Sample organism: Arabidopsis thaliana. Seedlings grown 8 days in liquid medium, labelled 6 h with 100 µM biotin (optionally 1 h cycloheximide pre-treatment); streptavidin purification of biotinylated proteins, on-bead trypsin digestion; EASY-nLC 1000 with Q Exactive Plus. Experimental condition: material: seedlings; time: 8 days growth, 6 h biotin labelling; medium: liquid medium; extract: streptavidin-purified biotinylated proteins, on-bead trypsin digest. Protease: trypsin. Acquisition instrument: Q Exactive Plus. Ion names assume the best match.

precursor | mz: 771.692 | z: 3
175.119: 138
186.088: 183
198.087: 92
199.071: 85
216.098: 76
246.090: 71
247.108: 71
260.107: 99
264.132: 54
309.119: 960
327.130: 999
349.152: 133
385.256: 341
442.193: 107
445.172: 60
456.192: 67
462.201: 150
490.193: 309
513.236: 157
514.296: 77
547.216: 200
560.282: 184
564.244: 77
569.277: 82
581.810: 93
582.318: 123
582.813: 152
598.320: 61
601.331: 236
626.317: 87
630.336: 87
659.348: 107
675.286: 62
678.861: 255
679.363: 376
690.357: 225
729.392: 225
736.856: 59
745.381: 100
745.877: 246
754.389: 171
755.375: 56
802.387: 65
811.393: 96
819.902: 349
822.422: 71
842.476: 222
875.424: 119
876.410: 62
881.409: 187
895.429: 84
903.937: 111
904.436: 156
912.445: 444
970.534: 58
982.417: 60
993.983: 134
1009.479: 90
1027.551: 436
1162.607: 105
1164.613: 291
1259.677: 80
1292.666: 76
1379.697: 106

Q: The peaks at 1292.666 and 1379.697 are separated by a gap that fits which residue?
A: The difference is 87.031, which corresponds to serine (S), residue mass 87.032.

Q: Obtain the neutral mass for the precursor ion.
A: 2312.054 Da = 3 × (m/z − 1.00728).

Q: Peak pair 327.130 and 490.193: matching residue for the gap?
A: Subtraction gives 163.063, which matches the residue mass of tyrosine (Y) (163.063).

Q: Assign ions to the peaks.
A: 175.119 [y1], 385.256 [y3], 514.296 [y4], 601.331 [y5], 729.392 [y6], 842.476 [y7], 970.534 [y8], 1027.551 [y9], 1164.613 [y10], 582.813 [y10²⁺], 1292.666 [y11], 1379.697 [y12], 690.357 [y12²⁺], 754.389 [y13²⁺], 819.902 [y14²⁺], 912.445 [y16²⁺], 993.983 [y17²⁺], 199.071 [b2], 327.130 [b3], 490.193 [b4], 547.216 [b5], 745.381 [y13-H2O²⁺], 745.877 [y13-NH3²⁺], 811.393 [y14-NH3²⁺], 875.424 [y15-NH3²⁺], 903.937 [y16-NH3²⁺], 309.119 [b3-H2O], 462.201 [a4], 186.088 [GQ internal], 198.087 [SQ-H2O internal], 216.098 [SQ internal], 260.107 [QM internal], 349.152 [QYG internal], 442.193 [QSEP internal], 904.436 [y16-NH3²⁺ iso1]

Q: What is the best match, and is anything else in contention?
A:
- [-17.0265]-QSQYGQMQSQHGQLQSEPIR (almost certain)

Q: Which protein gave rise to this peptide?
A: GYF domain-containing protein (At1g27430, F4HSW8), residues 931 to 950; it is shared, with other genes numbering 5.

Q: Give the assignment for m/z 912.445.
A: The ion at m/z 912.445 is y16²⁺, corresponding to the last 16 residues (GQMQSQHGQLQSEPIR), charge 2+.